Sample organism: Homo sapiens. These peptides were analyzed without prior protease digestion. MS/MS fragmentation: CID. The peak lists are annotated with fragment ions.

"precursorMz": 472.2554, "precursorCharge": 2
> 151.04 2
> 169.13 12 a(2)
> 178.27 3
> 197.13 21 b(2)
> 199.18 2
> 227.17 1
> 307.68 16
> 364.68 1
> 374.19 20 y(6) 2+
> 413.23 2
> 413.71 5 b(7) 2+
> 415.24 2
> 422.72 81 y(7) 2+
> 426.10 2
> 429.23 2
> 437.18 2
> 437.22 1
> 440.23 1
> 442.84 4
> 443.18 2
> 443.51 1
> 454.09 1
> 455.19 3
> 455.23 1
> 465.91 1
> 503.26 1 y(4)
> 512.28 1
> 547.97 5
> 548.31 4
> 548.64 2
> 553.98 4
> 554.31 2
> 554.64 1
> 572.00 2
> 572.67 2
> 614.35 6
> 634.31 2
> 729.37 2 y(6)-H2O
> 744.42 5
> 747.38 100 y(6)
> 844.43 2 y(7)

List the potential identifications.
VPPFTFHV - strong, 95%

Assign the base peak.
It is y(6) at m/z 747.38: the last 6 residues (PFTFHV), charge 1+.

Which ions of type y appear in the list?
y4, y6 and y7.

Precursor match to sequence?
The calculated value is m/z 472.2554, and the resulting error is -0.1 ppm.

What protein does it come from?
Caveolae-associated protein 1 (CAVIN1, Q6NZI2), residues 318 to 325.